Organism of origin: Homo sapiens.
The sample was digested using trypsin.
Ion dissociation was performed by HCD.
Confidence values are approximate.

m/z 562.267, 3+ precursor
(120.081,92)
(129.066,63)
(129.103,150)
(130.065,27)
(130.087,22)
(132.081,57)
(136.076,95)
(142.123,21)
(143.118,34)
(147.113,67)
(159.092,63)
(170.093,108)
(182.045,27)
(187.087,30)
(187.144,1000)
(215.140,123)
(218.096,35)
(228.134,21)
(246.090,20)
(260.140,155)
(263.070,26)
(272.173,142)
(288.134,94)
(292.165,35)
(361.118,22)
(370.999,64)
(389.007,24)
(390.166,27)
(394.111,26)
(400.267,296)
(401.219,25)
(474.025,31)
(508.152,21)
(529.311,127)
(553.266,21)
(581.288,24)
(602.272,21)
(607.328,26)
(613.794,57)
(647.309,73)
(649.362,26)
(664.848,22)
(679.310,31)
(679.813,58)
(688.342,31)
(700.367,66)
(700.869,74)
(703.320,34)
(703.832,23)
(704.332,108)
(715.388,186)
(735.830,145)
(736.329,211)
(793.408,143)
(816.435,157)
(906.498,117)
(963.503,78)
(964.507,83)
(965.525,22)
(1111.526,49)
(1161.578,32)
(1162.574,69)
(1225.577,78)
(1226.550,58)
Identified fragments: 147.113 is y1 +K, 400.267 is y3 +PR, 529.311 is y4 +E, 715.388 is y5 +W, 816.435 is y6 +T, 963.503 is y7 +F, 1225.577 is y9 +DM(+15.99), 735.830 is y11++ +NM, 215.140 is b2 +TL, 129.103 is y1-H2O, 130.087 is y1-NH3, 1161.578 is y9-CH4SO, 703.832 is y11-CH4SO++, 187.144 is a2, 218.096 is internal-NM-CO, 228.134 is internal-LN, 246.090 is internal-NM, 260.140 is internal-TW-CO, 263.070 is internal-DM(+15.99), 288.134 is internal-TW, 361.118 is internal-NMD, 394.111 is internal-MDM(+15.99), 508.152 is internal-NMDM(+15.99), 120.081 is imm. F, 159.092 is imm. W, 736.329 is y11++ M+1, 964.507 is y7 M+1
Peptide matches: {"TLNMDM(+15.99)FTWEPRK": "favoured", "TLNM(+15.99)DMFTWEPRK": "outside chance"}
Too few site-determining ions to place the modification firmly.
Taxon: Homo sapiens | Observed mass: 1683.779 Da